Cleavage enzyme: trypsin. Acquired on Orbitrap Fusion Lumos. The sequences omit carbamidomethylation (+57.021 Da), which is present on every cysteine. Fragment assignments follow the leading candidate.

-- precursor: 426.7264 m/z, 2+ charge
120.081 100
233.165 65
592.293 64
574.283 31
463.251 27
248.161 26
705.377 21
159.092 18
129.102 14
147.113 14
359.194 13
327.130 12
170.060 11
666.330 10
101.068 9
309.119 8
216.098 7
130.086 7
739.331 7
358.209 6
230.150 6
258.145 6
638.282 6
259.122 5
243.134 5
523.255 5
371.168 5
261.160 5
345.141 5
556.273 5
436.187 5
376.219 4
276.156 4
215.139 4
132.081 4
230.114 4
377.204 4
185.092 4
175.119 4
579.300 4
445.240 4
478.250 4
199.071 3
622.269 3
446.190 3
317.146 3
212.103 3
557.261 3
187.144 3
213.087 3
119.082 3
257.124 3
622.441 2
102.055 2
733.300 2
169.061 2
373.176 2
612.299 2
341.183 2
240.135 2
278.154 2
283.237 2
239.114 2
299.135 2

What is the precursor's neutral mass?
By the relation M = (m/z − 1.00728) × 2, M is 851.438 Da.

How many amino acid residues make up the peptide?
7 residues.

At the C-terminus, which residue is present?
That is lysine (K).

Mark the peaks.
- y1, 147.113
- y2, 248.161
- y3, 376.219
- y4, 463.251
- y5, 592.293
- y6, 705.377
- b2, 261.160
- y1-H2O, 129.102
- y1-NH3, 130.086
- y2-H2O, 230.150
- y3-H2O, 358.209
- y3-NH3, 359.194
- y4-H2O, 445.240
- y5-H2O, 574.283
- a2, 233.165
- internal QT-H2O, 212.103
- internal IE-CO, 215.139
- internal SQ, 216.098
- internal QT, 230.114
- internal IE, 243.134
- internal SQT-H2O, 299.135
- internal SQT, 317.146
- internal ESQ-H2O, 327.130
- internal ESQ, 345.141
- internal ESQT, 446.190
- imm E, 102.055
- imm F, 120.081

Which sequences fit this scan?
FIESQTK (prob. 0.99)

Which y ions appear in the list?
y1, y2, y3, y4, y5 and y6.